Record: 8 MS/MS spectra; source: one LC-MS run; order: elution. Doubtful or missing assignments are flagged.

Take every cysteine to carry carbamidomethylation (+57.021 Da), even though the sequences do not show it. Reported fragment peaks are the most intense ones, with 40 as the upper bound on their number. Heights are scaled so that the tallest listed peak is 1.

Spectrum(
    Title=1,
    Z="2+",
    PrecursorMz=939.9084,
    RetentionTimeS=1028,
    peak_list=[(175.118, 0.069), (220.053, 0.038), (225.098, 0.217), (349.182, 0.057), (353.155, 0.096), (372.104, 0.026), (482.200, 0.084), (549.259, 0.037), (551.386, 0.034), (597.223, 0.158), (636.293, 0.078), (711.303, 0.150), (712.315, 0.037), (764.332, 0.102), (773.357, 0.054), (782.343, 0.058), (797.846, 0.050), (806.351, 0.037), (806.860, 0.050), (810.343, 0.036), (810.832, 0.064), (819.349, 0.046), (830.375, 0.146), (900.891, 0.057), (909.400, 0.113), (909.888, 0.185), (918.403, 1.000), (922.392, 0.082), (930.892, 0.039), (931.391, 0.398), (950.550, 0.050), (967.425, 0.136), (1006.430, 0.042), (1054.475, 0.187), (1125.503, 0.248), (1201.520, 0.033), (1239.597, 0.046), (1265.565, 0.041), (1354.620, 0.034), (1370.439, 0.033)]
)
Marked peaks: 175.118 y1, 225.098 b2, 349.182 y3, 353.155 b3, 482.200 b4, 549.259 y5, 597.223 b5, 636.293 y6, 773.357 y7, 806.351 b7-H2O, 830.375 y8, 930.892 prec-NH3^2, 931.391 prec-NH3^2 13C, 967.425 y9, 1054.475 y10, 1125.503 y11
Top hit: SHQEDRASHGHSAESSR selected as M+1
Probability: 90%

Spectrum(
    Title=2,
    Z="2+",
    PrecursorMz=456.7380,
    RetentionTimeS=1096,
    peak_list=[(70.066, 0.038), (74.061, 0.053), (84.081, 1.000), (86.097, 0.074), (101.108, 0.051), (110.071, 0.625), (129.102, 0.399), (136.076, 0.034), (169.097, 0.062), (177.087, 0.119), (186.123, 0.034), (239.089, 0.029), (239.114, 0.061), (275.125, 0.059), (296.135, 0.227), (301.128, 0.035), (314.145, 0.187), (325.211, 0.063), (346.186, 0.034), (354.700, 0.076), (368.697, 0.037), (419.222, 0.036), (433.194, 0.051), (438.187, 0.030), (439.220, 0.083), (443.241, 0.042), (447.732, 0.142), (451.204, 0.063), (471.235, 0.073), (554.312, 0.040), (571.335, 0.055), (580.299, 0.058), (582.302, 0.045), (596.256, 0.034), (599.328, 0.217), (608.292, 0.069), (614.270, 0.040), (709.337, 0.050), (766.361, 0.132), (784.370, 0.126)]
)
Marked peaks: 74.061 imm T, 84.081 imm K-NH3, 86.097 imm L/I, 101.108 a1, 110.071 imm H, 136.076 imm Y, 169.097 b2-NH3, 177.087 y2, 186.123 b2, 239.114 int. HT, 275.125 int. HH, 296.135 y3-H2O, 301.128 int. YH, 314.145 y3, 368.697 b6^2, 419.222 b7^2, 433.194 y4-H2O, 438.187 int. YHH, 447.732 prec-H2O^2, 451.204 y4, 471.235 int. GIYH, 571.335 a5, 582.302 b5-NH3, 596.256 y5-H2O, 599.328 b5, 614.270 y5, 709.337 y6-H2O, 766.361 y7-H2O, 784.370 y7
Top hit: KGIYHHTG
Probability: 99%

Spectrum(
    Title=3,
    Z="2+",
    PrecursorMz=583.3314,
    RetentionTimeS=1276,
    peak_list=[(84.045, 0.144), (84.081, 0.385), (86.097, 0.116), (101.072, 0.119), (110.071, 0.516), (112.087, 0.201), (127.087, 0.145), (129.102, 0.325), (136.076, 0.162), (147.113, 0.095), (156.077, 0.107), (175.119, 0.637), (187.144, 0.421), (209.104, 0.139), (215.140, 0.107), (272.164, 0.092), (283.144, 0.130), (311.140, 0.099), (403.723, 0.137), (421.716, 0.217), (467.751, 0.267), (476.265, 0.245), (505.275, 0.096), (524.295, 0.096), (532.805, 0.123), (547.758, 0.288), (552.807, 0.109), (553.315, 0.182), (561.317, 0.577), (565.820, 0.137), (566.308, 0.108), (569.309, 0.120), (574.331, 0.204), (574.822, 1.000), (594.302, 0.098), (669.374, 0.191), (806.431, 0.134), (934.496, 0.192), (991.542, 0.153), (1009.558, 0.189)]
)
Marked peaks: 84.045 imm Q-NH3, 86.097 imm L/I, 101.072 imm Q, 110.071 imm H, 112.087 imm R-NH3, 175.119 y1, 187.144 a2, 209.104 int. AH, 215.140 b2, 272.164 b3, 403.723 y6-NH3^2, 467.751 y8-NH3^2, 476.265 y8^2, 524.295 y9-NH3^2, 532.805 y9^2, 566.308 a6, 574.331 prec-H2O^2, 574.822 prec-NH3^2, 594.302 b6, 669.374 y5-NH3, 806.431 y6-NH3, 934.496 y8-NH3, 991.542 b9
Top hit: TLGAHNIQRR
Probability: 99%

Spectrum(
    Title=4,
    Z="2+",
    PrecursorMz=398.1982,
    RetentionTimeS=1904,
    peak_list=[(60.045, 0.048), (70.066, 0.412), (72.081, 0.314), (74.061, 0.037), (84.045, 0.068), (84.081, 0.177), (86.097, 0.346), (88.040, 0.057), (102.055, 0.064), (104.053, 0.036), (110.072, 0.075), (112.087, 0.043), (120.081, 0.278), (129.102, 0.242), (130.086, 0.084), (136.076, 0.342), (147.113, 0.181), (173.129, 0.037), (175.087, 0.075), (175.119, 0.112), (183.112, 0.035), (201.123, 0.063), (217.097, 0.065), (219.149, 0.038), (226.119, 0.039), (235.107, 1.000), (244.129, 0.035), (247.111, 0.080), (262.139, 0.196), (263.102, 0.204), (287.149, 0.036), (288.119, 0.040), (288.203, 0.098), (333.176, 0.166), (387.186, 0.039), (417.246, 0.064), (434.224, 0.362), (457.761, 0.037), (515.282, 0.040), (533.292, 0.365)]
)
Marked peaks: 72.081 imm V, 74.061 imm T, 84.081 imm K-NH3, 88.040 a1, 120.081 imm F, 129.102 y1-H2O, 130.086 y1-NH3, 147.113 y1, 173.129 int. VT-CO, 183.112 int. VT-H2O, 201.123 int. VT, 235.107 a2, 244.129 y2-H2O, 262.139 y2, 263.102 b2, 288.119 int. TAD, 333.176 y3, 387.186 int. VTAD, 434.224 y4, 515.282 y5-H2O, 533.292 y5
Top hit: DFVTADK
Probability: 99%

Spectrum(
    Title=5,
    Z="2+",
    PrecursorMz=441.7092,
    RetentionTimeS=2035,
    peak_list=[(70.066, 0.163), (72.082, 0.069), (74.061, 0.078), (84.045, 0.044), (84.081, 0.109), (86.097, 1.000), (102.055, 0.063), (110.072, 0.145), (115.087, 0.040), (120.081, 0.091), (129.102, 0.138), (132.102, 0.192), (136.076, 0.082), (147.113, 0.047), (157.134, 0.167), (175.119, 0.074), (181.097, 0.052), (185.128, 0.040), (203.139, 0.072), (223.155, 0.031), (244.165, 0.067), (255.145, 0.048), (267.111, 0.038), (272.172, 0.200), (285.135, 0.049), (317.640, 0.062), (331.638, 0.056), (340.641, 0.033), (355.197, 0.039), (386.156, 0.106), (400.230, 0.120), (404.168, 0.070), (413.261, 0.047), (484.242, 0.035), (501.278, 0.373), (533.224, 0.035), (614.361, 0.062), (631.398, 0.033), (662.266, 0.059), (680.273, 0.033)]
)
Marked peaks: 84.045 imm E-H2O, 86.097 imm L/I, 102.055 a1, 110.072 imm H, 120.081 imm F, 132.102 y1, 185.128 y2-H2O, 203.139 y2, 267.111 b2, 285.135 int. HF, 331.638 b5-H2O^2, 340.641 b5^2, 386.156 b3-H2O, 404.168 b3, 533.224 b4-H2O, 662.266 b5-H2O, 680.273 b5
Top hit: EHHFEAI
Probability: 85%
Could also be: other, probability 15%

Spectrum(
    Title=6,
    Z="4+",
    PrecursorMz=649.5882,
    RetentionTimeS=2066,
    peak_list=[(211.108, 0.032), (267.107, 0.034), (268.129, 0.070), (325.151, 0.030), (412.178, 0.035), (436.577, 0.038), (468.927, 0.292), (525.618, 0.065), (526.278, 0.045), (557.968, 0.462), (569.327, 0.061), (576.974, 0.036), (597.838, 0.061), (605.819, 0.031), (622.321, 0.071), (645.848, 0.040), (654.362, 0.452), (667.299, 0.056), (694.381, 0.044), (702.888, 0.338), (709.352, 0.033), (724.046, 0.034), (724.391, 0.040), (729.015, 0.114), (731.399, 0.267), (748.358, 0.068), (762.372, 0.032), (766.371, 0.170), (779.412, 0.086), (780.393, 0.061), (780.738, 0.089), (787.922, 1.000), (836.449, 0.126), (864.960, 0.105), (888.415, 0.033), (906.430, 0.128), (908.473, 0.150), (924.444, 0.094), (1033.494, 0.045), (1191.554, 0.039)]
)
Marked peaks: 211.108 int. PP(+15.99), 268.129 int. GPP(+15.99), 325.151 int. GPP(+15.99)G, 436.577 y13^3, 468.927 y14^3, 525.618 y16^3, 557.968 y17^3, 569.327 y11^2, 576.974 y18^3, 597.838 y12^2, 645.848 y13-NH3^2, 654.362 y13^2, 667.299 b8, 694.381 y14-NH3^2, 702.888 y14^2, 724.046 y23^3, 731.399 y15^2, 762.372 b9-H2O, 779.412 y16-NH3^2, 780.393 b9, 780.738 y25^3, 787.922 y16^2, 836.449 y17^2, 864.960 y18^2, 906.430 b11-H2O, 908.473 y19^2, 924.444 b11, 1191.554 b14
Top hit: TGPP(+15.99)GPSGISGPP(+15.99)GPP(+15.99)GPAGKEGLRGPR
Probability: 30%
Could also be: other, probability 70%

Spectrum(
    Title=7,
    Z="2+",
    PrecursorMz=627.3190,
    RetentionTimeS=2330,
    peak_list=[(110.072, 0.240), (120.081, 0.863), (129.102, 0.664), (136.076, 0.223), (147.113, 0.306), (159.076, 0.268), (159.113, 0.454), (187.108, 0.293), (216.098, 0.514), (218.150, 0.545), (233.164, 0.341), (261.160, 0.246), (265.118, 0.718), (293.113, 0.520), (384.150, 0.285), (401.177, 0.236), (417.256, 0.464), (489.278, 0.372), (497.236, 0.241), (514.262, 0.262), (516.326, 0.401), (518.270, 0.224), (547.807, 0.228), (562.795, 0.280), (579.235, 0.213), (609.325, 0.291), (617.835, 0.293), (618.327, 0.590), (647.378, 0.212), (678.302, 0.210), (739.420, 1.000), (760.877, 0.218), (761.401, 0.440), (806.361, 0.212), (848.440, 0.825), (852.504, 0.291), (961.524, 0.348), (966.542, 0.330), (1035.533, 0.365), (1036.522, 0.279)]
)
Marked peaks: 129.102 y1-H2O, 136.076 imm Y, 147.113 y1, 265.118 a2, 293.113 b2, 417.256 y4, 516.326 y5, 562.795 y10^2, 761.401 y7, 848.440 y8, 961.524 y9
Top hit: EYLSNMVGGRK
Probability: 99%

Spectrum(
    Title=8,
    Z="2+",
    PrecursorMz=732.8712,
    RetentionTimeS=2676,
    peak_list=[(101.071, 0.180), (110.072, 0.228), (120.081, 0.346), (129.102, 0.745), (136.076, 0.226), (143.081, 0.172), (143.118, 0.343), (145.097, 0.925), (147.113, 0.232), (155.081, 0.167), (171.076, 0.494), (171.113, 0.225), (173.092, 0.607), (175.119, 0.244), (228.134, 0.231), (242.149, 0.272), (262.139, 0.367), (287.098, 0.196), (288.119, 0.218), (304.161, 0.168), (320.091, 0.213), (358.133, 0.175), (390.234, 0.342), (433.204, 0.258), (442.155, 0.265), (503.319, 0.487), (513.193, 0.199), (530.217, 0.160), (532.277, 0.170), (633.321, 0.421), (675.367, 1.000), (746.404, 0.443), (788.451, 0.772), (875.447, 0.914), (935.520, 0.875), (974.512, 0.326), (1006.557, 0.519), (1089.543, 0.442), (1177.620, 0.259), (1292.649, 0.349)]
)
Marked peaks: 120.081 imm F, 129.102 y1-H2O, 143.118 int. IG-CO, 145.097 a2, 147.113 y1, 155.081 b2-H2O, 171.113 int. IG, 173.092 b2, 262.139 y2, 287.098 int. DGN, 288.119 b3, 358.133 int. ADGN, 390.234 y3, 442.155 b5-NH3, 503.319 y4, 513.193 b6-NH3, 530.217 b6, 675.367 y6, 788.451 y7, 935.520 y8, 1006.557 y9, 1177.620 y11, 1292.649 y12
Top hit: TADGNAFIGDIKDK
Probability: 99%

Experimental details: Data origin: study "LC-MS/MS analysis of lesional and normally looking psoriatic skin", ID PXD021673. The sample comes from Homo sapiens. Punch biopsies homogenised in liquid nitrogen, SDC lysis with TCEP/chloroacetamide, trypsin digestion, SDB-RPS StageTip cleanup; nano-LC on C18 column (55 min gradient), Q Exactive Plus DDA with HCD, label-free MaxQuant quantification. Sample details: material: healthy skin; clinical group: healthy volunteer. Digested with trypsin. Fragmentation = HCD.